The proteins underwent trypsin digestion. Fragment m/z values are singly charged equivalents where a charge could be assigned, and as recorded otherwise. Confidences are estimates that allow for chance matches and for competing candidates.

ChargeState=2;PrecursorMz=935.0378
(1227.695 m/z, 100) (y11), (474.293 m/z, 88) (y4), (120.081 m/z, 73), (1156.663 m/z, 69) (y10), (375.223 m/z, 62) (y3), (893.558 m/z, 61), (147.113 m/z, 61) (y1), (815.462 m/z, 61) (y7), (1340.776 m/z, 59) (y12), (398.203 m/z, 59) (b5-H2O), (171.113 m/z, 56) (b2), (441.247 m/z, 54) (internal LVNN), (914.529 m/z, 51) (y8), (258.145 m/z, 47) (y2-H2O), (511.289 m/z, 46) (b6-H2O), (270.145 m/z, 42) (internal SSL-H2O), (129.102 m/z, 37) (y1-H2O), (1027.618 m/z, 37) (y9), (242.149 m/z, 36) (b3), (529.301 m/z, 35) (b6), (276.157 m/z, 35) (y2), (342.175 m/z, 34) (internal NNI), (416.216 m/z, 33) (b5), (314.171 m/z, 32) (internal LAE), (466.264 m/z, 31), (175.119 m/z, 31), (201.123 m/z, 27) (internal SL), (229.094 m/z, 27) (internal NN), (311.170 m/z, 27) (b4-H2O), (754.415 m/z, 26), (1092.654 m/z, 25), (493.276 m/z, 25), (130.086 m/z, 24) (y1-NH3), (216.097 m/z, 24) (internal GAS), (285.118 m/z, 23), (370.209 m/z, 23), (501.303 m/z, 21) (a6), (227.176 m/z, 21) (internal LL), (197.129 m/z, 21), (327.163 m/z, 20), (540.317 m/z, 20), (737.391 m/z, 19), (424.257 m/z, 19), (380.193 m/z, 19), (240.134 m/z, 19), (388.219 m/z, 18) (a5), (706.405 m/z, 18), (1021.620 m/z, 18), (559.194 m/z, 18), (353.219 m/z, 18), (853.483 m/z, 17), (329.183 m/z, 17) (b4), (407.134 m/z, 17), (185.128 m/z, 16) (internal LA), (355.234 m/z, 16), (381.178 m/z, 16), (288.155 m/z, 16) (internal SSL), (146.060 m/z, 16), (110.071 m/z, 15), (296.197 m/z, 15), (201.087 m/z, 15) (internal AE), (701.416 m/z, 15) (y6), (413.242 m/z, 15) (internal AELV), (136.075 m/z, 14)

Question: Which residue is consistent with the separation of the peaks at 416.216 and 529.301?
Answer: With a residue mass of 113.084, leucine or isoleucine (L/I) matches the gap of 113.085.

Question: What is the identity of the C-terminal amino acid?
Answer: Lysine (K).

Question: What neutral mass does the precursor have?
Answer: Neutral mass: 1868.061 Da; formula: (m/z − 1.00728) × 2.

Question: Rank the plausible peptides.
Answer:
  IGASSLLAELVNNIVVEK (prob. 0.99)